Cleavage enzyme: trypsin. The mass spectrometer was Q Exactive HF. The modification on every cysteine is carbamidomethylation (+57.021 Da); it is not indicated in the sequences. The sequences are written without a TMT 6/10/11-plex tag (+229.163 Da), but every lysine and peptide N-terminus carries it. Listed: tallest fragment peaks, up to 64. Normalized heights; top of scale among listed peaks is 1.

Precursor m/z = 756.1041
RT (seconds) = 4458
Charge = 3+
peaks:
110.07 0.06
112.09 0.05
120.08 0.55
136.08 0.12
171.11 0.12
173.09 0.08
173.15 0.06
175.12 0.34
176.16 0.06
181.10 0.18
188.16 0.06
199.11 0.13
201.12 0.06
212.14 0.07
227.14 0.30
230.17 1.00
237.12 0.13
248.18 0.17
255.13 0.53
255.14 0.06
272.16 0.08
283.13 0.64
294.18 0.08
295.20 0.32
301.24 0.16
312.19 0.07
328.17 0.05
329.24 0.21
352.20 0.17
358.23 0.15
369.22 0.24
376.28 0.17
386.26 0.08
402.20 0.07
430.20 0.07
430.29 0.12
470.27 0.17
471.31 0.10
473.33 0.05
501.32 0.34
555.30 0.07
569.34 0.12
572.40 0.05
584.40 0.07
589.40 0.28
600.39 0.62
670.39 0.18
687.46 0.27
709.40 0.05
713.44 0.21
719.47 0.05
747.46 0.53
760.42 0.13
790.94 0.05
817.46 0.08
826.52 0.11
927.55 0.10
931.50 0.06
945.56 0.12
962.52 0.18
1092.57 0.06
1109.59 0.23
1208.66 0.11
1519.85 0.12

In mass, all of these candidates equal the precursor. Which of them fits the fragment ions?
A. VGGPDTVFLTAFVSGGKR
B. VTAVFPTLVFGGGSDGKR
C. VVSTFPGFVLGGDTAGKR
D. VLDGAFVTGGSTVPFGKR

Option: B; peptide: VTAVFPTLVFGGGSDGKR.

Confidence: very high, 99%
Peak identities:
112.09 → Imm-R-NH3
120.08 → Imm-F
171.11 → AV internal
173.09 → TA internal
175.12 → y1
181.10 → PT-H2O internal
199.11 → PT internal
230.17 → intact tag
272.16 → TAV internal
294.18 → PTL-H2O internal
295.20 → y3²⁺
301.24 → a1
312.19 → PTL internal
329.24 → b1
430.29 → b2
473.33 → a3
501.32 → b3
555.30 → y9²⁺
572.40 → a4
589.40 → y3
600.39 → b4
719.47 → a5
747.46 → b5
760.42 → y13²⁺
927.55 → b7-H2O
945.56 → b7
962.52 → y8
1092.57 → y9-NH3
1109.59 → y9
1208.66 → y10
1519.85 → y13
Probable second peptide in the scan: QLLEIPTLK, charge 2, m/z 756.99; its peaks: y1 376.28, b2 471.31, b3 584.40, y4 687.46, b4 713.44, b5 826.52